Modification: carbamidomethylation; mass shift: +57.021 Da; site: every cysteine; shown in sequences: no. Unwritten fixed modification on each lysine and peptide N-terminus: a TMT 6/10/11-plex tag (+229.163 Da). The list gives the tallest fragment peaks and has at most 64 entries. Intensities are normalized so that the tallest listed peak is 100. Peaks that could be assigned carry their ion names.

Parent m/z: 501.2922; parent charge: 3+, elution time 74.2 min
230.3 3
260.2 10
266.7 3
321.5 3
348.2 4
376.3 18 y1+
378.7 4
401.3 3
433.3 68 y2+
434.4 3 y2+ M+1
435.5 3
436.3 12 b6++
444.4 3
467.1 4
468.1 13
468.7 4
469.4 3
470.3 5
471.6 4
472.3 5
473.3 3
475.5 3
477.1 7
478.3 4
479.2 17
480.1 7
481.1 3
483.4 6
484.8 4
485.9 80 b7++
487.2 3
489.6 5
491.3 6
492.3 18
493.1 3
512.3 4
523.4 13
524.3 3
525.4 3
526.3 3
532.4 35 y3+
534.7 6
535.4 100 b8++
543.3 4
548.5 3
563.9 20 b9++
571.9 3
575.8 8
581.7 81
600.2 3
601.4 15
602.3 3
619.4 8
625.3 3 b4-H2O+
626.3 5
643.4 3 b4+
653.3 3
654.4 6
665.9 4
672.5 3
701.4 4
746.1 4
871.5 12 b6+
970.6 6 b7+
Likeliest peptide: DPSNLDVVGK - 99%
Chemical formula: C60[13C]8H114N14[15N]2O21; Monoisotopic mass: 1500.8554 Da; Matched intensity: 51%; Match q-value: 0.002; Organism: Homo sapiens; Residues whose order the peaks leave open: D1-N4, L5-D6

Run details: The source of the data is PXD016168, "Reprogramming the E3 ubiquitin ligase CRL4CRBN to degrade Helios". The sample under study is from Homo sapiens. Conditions of this sample: run type: fraction series; strain: Jurkat; material: cells; health: T-cell acute lymphoblastic leukemia cell line; time: 4 hours; tmt channels: vehicle (DMSO) x3, ALV1 1 µM, ALV2 1 µM; fraction: 14. The peptides result from digestion with trypsin. The peptide ions were fragmented by CID; the mass spectrometer was Orbitrap Fusion Lumos. Fragment tolerance: 0.5 m/z.